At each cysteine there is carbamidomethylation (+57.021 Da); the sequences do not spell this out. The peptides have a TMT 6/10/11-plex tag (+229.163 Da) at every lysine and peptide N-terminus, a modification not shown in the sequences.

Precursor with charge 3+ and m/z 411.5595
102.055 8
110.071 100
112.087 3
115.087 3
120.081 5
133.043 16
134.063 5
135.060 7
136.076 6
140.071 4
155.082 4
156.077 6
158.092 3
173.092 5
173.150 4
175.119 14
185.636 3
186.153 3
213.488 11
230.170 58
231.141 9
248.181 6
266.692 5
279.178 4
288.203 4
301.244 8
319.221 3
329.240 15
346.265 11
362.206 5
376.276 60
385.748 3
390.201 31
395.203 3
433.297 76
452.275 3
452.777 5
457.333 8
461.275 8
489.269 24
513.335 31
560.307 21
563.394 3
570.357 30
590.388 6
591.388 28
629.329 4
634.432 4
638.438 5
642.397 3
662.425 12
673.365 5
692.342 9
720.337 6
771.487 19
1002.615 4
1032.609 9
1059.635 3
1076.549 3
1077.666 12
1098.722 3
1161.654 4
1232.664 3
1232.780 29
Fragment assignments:
175.119: y1
673.365: y6
329.240: b1
489.269: b2
560.307: b3
158.092: y1-NH3
301.244: a1
461.275: a2
1232.664: precursor
102.055: immonium E
112.087: immonium R-NH3
133.043: immonium C(cam)
230.170: whole tag
Candidates:
1) VCAVNEVGR [0.90]
Mods: only the fixed ones | Calculated monoisotopic mass: 1231.6546 Da | Share of listed intensity explained: 23% | Cleavages seen: 4 of 8 | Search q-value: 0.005 | Stretches of unproven order: V4-G8

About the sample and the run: The analysed material came from Homo sapiens. Experimental condition: material: esophageal biopsy; multiplexed: Barrett's esophagus, paired adjacent normal and non-Barrett's control biopsies. Digestion protease: trypsin. Acquired on Q Exactive HF-X. Charge deconvolution was applied to those fragments whose charge was readable.